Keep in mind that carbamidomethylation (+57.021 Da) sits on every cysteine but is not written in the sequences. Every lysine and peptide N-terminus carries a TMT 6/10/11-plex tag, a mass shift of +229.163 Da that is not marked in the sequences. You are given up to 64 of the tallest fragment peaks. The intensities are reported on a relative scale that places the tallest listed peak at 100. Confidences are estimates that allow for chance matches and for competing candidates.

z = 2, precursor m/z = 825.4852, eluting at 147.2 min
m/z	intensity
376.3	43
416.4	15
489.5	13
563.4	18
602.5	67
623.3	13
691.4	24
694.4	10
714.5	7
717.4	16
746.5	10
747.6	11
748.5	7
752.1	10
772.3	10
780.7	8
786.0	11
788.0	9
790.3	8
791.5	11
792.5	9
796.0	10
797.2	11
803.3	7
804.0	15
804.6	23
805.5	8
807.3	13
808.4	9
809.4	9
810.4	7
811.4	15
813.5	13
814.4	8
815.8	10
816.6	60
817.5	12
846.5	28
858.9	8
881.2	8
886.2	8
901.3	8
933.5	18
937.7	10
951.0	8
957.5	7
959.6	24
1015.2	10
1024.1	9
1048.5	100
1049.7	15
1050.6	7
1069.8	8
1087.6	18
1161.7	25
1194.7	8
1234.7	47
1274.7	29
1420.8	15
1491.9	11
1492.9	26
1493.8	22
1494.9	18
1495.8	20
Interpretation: WFQLEDLIK
Assignment confidence: confident
Not ruled out: none found
PTMs: only the fixed ones | Formula: C74[13C]8H126N14[15N]2O19 | Precursor mass error: -2.2 ppm | Explained intensity: 55% | From protein: Nesprin-1 (SYNE1, Q8NF91) | Residues: 4325-4333 | Species: Homo sapiens | Measured neutral mass: 1648.956 Da
Ions assigned: 376.3 = y(1)+ | 489.5 = y(2)+ | 602.5 = y(3)+ | 717.4 = y(4)+ | 846.5 = y(5)+ | 959.6 = y(6)+ | 1087.6 = y(7)+ | 1234.7 = y(8)+ | 416.4 = b(1)+ | 563.4 = b(2)+ | 691.4 = b(3)+ | 804.6 = b(4)+ | 933.5 = b(5)+ | 1048.5 = b(6)+ | 1161.7 = b(7)+ | 1274.7 = b(8)+ | 816.6 = precursor-H2O++ | 805.5 = b(4)+ isotope | 1049.7 = b(6)+ isotope

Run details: The sample originates from Homo sapiens. Proteins were cut into peptides with trypsin. Setup: Orbitrap Fusion Lumos, CID. The fragment scans are low resolution (about ±0.5 m/z).